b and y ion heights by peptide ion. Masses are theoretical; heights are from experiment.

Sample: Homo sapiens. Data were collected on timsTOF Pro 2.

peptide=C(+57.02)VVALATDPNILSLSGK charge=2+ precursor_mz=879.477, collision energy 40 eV
260.106:100 (b2)
359.175:38 (b3)
430.212:95 (b4)
491.282:82 (y5)
543.296:83 (b5)
604.366:33 (y6)
614.333:49 (b6)
715.381:13 (b7)
717.451:26 (y7)
830.408:55 (b8)
928.546:45 (y9)
1043.573:13 (y10)
1144.621:63 (y11)
1154.587:13 (b11)
1215.658:51 (y12)
1328.742:28 (y13)
1354.703:47 (b13)
1399.779:38 (y14)
1498.848:37 (y15)

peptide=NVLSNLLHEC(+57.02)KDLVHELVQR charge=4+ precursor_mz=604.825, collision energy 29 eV
515.330:52 (y4)
644.373:100 (y5)
763.393:60 (y12++)
880.500:55 (y7)
888.465:88 (y14++)
1236.706:98 (y10)

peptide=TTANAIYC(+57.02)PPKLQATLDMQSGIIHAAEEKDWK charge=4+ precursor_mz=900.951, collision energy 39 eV
333.192:20 (y2)
388.183:40 (b4)
448.219:71 (y3)
459.220:42 (b5)
557.270:47 (y9++)
572.304:69 (b6)
576.314:24 (y4)
613.812:25 (y10++)
698.865:44 (y12++)
705.357:78 (y5)
834.399:11 (y6)
872.459:9 (b16++)
895.398:21 (b8)
905.436:100 (y7)
929.444:42 (y16++)
976.473:41 (y8)
1036.510:12 (y18++)
1113.532:36 (y9)
1136.057:41 (y20++)
1188.090:41 (b22++)
1192.599:71 (y21++)
1226.616:37 (y10)
1330.682:12 (b12)
1353.700:42 (y24++)
1396.722:19 (y12)
1483.754:23 (y13)

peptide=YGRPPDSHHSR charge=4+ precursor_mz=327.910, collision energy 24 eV
262.151:42 (y2)
268.638:58 (y4++)
312.154:84 (y5++)
377.193:63 (b3)
399.210:100 (y3)
536.269:22 (y4)
623.301:66 (y5)
686.326:23 (b6)
738.328:49 (y6)
835.381:75 (y7)

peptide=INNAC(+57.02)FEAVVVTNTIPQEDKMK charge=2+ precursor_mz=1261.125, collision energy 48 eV
278.153:100 (y2)
521.275:47 (y4)
875.429:62 (y7)
1118.530:35 (b10)
1304.651:17 (y11)
1502.788:42 (y13)

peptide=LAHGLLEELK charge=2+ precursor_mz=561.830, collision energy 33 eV
260.197:37 (y2)
322.187:100 (b3)
379.209:56 (b4)
492.293:10 (b5)
518.282:34 (y4)
605.377:11 (b6)
631.366:20 (y5)
734.420:28 (b7)
744.450:8 (y6)
801.472:25 (y7)
863.462:10 (b8)
976.546:20 (b9)

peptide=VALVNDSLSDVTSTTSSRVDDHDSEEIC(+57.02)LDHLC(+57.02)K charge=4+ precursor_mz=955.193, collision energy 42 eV
284.197:91 (b3)
307.143:31 (y2)
383.265:87 (b4)
420.228:62 (y3)
557.286:18 (y4)
612.335:46 (b6)
672.313:16 (y5)
699.367:100 (b7)
702.318:15 (y11++)
885.875:40 (y14++)
945.428:94 (y7)
1014.510:32 (b10)
1070.973:53 (y17++)
1208.529:51 (y20++)
1259.053:21 (y21++)
1302.569:85 (y22++)
1353.093:38 (y23++)
1403.629:16 (y11)
1503.656:69 (y26++)

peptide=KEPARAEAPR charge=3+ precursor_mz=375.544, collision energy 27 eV
258.145:62 (b2)
272.172:86 (y2)
343.209:100 (y3)
385.717:28 (y7++)
426.235:12 (b4)
434.243:56 (y8++)
543.289:42 (y5)

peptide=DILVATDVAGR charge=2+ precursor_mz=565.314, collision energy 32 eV
342.202:39 (b3)
402.246:96 (y4)
517.273:66 (y5)
618.321:15 (y6)
689.358:87 (y7)
788.426:100 (y8)
901.510:38 (y9)

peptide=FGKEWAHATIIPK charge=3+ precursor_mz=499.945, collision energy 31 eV
244.166:82 (y2)
333.192:93 (b3)
357.250:11 (y3)
428.709:88 (b7++)
462.235:10 (b4)
464.227:73 (b8++)
514.751:100 (b9++)
518.801:12 (y9++)
571.293:33 (b10++)
571.381:31 (y5)
642.419:11 (y6)
648.314:21 (b5)
719.351:11 (b6)
856.410:19 (b7)
1028.495:26 (b9)

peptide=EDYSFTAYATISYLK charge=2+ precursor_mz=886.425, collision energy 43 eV
245.077:100 (b2)
260.197:73 (y2)
408.140:18 (b3)
423.260:43 (y3)
495.172:54 (b4)
510.292:46 (y4)
623.376:86 (y5)
642.241:95 (b5)
724.424:18 (y6)
795.461:62 (y7)
958.524:75 (y8)
1029.562:18 (y9)
1130.609:79 (y10)
1277.678:39 (y11)
1364.710:36 (y12)

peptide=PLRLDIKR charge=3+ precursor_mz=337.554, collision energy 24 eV
416.298:68 (y3)
457.301:84 (y7++)
531.325:74 (y4)
595.356:100 (b5)
644.409:16 (y5)
708.440:14 (b6)

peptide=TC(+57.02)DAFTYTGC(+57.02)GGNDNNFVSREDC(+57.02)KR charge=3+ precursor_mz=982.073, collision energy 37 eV
377.113:69 (b3)
448.150:100 (b4)
463.245:26 (y3)
475.727:49 (y7++)
595.218:13 (b5)
598.796:11 (y9++)
696.266:30 (b6)
712.839:62 (y11++)
855.884:30 (y14++)
859.329:29 (b7)
960.377:12 (b8)
964.410:12 (y16++)
992.921:23 (y17++)
1043.445:63 (y18++)
1124.977:13 (y19++)
1175.500:30 (y20++)
1241.487:11 (b22++)
1249.035:62 (y21++)
1284.553:57 (y22++)
1342.067:31 (y23++)

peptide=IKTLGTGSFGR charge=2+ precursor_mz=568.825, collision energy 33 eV
242.186:54 (b2)
343.234:35 (b3)
379.209:100 (y3)
466.241:83 (y4)
523.262:35 (y5)
624.310:44 (y6)
681.331:44 (y7)
794.416:48 (y8)
895.463:95 (y9)